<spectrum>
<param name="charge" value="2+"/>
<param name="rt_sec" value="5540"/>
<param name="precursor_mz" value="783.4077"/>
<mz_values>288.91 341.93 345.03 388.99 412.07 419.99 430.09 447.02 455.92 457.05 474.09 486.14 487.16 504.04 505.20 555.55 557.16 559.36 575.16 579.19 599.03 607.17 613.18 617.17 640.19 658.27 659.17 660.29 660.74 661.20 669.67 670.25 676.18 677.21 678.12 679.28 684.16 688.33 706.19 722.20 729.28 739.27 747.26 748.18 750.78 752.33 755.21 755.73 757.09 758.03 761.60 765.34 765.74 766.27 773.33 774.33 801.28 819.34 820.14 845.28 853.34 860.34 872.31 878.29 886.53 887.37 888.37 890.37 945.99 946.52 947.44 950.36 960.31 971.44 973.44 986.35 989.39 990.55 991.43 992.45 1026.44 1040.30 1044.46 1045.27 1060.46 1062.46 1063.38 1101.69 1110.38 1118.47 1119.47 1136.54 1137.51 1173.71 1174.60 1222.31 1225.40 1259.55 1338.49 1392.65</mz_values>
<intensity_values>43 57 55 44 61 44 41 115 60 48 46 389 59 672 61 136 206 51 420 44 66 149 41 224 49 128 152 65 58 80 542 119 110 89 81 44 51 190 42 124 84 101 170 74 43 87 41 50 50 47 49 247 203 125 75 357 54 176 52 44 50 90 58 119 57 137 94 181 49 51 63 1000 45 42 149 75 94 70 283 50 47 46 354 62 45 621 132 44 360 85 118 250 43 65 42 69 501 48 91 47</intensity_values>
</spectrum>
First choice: SGATIFVAMLAGTGNR
Probability correct: 99%
Error: -1.5 ppm | Share of listed intensity explained: 48% | Backbone bonds with an ion: 8 of 15 | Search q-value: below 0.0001
Annotation:
y4: 447.02
y5 +G: 504.04
y6 +A: 575.16
y7 +L: 688.33
y8 +M: 819.34
y9 +A: 890.37
y10 +V: 989.39
y11 +F: 1136.54
b7: 676.18
b8 +A: 747.26
b9 +M: 878.29
b10 +L: 991.43
b11 +A: 1062.46
b12 +G: 1119.47
y6-H2O: 557.16
y7-H2O: 670.25
y8-H2O: 801.28
y9-H2O: 872.31
y10-H2O: 971.44
y11-H2O: 1118.47
b5-H2O: 412.07
b7-H2O: 658.27
b8-H2O: 729.28
b9-H2O: 860.34
b10-H2O: 973.44
b11-H2O: 1044.46
b14-H2O: 1259.55
y5-H2O or y10-H2O++: 486.14
precursor-H2O++: 774.33
y5 isotope: 505.20
b8 isotope: 748.18
y10 isotope: 990.55
b10 isotope: 992.45
b11-H2O isotope: 1045.27
b11 isotope: 1063.38
y11 isotope: 1137.51

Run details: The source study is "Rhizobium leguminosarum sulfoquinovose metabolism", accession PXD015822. Taxonomy: Rhizobium cf. leguminosarum. Sample conditions: material: whole cell lysate; treatment: sulfoquinovose. Proteolysis was carried out with trypsin. Spectra from LTQ Orbitrap Elite, fragmentation method CID. The fragment scans are low resolution (about ±0.5 m/z).